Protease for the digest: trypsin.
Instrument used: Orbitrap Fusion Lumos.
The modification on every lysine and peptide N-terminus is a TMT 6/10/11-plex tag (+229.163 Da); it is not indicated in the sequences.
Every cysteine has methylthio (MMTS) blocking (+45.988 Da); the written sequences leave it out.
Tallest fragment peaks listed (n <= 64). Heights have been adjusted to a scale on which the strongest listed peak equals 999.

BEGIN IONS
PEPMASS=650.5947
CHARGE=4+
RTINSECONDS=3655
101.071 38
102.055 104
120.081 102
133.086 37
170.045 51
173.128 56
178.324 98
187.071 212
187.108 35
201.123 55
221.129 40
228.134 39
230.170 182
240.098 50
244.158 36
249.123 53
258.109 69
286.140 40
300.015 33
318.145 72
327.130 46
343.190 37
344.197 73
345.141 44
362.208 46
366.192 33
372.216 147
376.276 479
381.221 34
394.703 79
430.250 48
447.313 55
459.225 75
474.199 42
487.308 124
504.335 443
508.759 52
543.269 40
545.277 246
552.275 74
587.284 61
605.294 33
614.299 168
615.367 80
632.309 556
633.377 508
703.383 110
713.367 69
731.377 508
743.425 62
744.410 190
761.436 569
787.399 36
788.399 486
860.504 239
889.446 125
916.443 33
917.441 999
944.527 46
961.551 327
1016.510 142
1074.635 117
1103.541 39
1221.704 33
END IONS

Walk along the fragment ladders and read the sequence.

Precursor record: m/z 650.5947 | charge 4+ | neutral mass 2598.350 Da.

y ions, from the C-terminus, starting at water plus a proton (19.018):
y1 376.276: +357.258 = K(+229.16)
y2 504.335: +128.059 = Q
y3 633.377: +129.042 = E
y4 761.436: +128.059 = Q
y5 860.504: +99.068 = V
y6 961.551: +101.047 = T
y7 1074.635: +113.084 = L/I
y8 1221.704: +147.069 = F
MH+ - last y ion: 1377.65 = an unresolved gap

b-ion series, N-terminus onward, starting at 1.007 (a proton):
b2 430.250: +429.243 = a mass that would fit A + E, after taking off the terminal +229.16
b3 545.277: +115.027 = tentatively D
b4 632.309: +87.032 = S
b5 731.377: +99.068 = V
b6 788.399: +57.022 = G
b7 917.441: +129.042 = E
b8 1016.510: +99.069 = V
b9 1103.541: +87.031 = S

The complement of y 1221.704 lies 275.12 from b 1103.541: a mass that would fit F + Q

These steps get as far as <429.243><115.027>SVGEVS<275.12>FLTVQEQK, leaving the gaps open. Read L as L or I.

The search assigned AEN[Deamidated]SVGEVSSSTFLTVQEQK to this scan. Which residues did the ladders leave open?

The gap of 429.243 is [TMT6plex]-AE, calculated 429.243.
The gap of 115.027 is N[Deamidated], calculated 115.027.
The gap of 275.12 is SST, calculated 275.112.
Whole peptide: calculated 2598.343 Da, measured 2598.350.

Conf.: almost certain, 99%
Explained peaks:
376.28 → y1+
504.34 → y2+
633.38 → y3+
761.44 → y4+
381.22 → y4++
860.50 → y5+
961.55 → y6+
1074.64 → y7+
1221.70 → y8+
430.25 → b2+
545.28 → b3+
632.31 → b4+
731.38 → b5+
788.40 → b6+
917.44 → b7+
1016.51 → b8+
1103.54 → b9+
487.31 → y2-NH3+
244.16 → y2-NH3++
615.37 → y3-H2O+
743.43 → y4-H2O+
744.41 → y4-NH3+
372.22 → y4-H2O++
944.53 → y6-NH3+
614.30 → b4-H2O+
713.37 → b5-H2O+
703.38 → a5+
889.45 → a7+
173.13 → internal TV-CO
187.07 → internal GE
187.11 → internal SV
201.12 → internal TV
221.13 → internal TF-CO
228.13 → internal VQ
240.10 → internal QE-H2O
249.12 → internal TF
258.11 → internal QE
286.14 → internal VGE
344.20 → internal TFL-H2O
362.21 → internal TFL
101.07 → Imm-Q
102.06 → Imm-E
120.08 → Imm-F
230.17 → cleaved tag